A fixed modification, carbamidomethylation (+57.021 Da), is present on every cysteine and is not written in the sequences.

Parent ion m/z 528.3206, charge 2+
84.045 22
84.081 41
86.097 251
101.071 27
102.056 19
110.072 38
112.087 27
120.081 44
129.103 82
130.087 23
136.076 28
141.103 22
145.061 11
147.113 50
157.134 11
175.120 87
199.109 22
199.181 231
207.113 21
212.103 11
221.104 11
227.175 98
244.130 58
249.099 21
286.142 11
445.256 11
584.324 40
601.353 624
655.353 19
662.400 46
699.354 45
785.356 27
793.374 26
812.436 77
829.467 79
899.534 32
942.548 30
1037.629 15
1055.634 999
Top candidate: LILDGVNRR
Estimated confidence: 0.99
PTMs: none
Elemental formula: C45H82N16O13
Calculated mass: 1054.6247 Da
Mass error: +1.8 ppm
Backbone bonds with an ion: 4 of 8
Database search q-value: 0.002
Observed mass: 1054.627 Da
Peak assignments: 175.120 -> y1+ | 601.353 -> y5+ | 829.467 -> y7+ | 942.548 -> y8+ | 227.175 -> b2+ | 584.324 -> y5-NH3+ | 699.354 -> y6-NH3+ | 812.436 -> y7-NH3+ | 199.181 -> a2+ | 1055.634 -> parent+ | 286.142 -> int. LDG | 86.097 -> imm. L/I | 112.087 -> imm. R-NH3

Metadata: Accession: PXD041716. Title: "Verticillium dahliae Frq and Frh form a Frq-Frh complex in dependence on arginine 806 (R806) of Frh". The sample derives from Verticillium dahliae JR2. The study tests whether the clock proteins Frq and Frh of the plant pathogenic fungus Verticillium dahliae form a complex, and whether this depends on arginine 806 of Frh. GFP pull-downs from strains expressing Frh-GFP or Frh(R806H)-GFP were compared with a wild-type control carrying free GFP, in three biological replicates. Recorded for this sample: strain: JR2; material: mycelium; medium: simulated xylem medium; time: 2 days; extract: GFP pull-down eluate. Proteins were subjected to digestion with trypsin. Which instrument? Q Exactive HF. Where isotope peaks gave a fragment's charge, it was converted to its singly charged m/z.